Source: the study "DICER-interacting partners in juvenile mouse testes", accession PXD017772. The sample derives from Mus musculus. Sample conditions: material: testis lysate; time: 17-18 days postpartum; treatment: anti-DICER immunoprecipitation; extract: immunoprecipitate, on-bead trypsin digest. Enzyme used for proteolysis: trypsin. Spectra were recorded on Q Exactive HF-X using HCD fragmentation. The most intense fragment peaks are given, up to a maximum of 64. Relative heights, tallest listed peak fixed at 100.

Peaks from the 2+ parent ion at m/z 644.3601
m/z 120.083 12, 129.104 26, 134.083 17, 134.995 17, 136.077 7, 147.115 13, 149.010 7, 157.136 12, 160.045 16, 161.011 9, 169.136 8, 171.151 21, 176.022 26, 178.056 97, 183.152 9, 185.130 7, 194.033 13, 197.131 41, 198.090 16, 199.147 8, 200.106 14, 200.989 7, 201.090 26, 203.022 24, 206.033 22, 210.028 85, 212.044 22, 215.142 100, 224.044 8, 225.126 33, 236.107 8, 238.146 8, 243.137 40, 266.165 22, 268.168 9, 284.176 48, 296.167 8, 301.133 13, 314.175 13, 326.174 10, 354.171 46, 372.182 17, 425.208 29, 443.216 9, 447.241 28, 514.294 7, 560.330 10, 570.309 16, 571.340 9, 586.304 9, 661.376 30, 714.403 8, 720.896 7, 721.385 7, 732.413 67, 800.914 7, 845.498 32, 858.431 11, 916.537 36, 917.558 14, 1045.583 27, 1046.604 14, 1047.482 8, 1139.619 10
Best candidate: ELEALATLYHK, probability 0.90
PTMs: none | Bonds covered: 9 of 10 | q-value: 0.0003 | Observed mass: 1286.706 Da | Residues the ladder does not order: E1-L2
Fragment matches: 215.142 [a2]; 732.413 [y6]; 284.176 [y2]; 354.171 [b3-H2O]; 243.137 [b2]; 916.537 [y8]; 225.126 [b2-H2O]; 845.498 [y7]; 661.376 [y5]; 425.208 [b4-H2O]; 447.241 [y3]; 1045.583 [y9]; 201.090 [internal-EA]; 129.104 [y1-H2O]; 266.165 [y2-H2O]; 372.182 [b3]; 301.133 [internal-YH]; 147.115 [y1]; 314.175 [internal-LEA]; 157.136 [internal-AL-CO]; 560.330 [y4]; 443.216 [b4]; 296.167 [internal-LEA-H2O]; 714.403 [y6-H2O]; 185.130 [internal-AL]; 514.294 [y9-H2O 2+]; 136.077 [Y immonium]